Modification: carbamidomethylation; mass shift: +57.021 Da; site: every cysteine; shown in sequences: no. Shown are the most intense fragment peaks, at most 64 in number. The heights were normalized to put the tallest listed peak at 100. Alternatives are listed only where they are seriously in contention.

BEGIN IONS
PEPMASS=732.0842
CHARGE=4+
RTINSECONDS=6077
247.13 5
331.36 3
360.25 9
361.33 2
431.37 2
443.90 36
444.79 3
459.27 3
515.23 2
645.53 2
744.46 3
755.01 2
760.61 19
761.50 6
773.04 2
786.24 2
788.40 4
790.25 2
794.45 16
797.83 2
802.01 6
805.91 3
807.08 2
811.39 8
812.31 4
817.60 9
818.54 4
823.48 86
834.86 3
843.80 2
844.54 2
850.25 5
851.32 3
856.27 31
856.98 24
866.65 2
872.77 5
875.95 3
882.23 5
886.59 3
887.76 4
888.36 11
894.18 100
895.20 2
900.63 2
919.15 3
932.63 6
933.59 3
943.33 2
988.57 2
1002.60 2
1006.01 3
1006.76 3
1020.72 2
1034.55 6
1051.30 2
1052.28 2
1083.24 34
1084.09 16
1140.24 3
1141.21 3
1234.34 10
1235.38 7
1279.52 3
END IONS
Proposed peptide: VM[Oxidation]LVSTNPGFNDM[Oxidation]HDSFDPISEERR (very high, 99%)
Elemental formula: C123H189N35O44S2; Calculated mass: 2924.3069 Da; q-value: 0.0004; Species: Bdellovibrio bacteriovorus; Observed mass: 2924.308 Da; Stretches of unproven order: V1-M2, P8-G9, N11-D18, P19-E23
Matched peaks: b2 (247.13); y2 (331.36); b3 (360.25); b3 isotope (361.33); y7^2 (443.90); b4 (459.27); y19^3 (760.61); y20^3 (794.45); y21^3 (823.48); y22^3 (856.27); y7 (886.59); y23^3 (894.18); y15^2 (932.63); y16^2 (1006.01); b18^2 (1020.72); y18^2 (1083.24); y19^2 (1140.24); y21^2 (1234.34)

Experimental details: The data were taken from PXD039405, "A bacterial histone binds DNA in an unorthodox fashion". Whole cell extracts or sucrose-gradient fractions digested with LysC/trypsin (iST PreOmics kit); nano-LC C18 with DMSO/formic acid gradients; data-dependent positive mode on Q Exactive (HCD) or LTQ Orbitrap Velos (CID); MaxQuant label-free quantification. Conditions of this sample: organism: Bdellovibrio bacteriovorus; material: cells; extract: sucrose gradient top fraction (soluble cytosolic proteins); method: LTQ Orbitrap Velos, CID, 120 min stepped gradient. Proteins were proteolysed with trypsin. Fragmented using CID. Expect fragment mass errors of up to 0.5 m/z.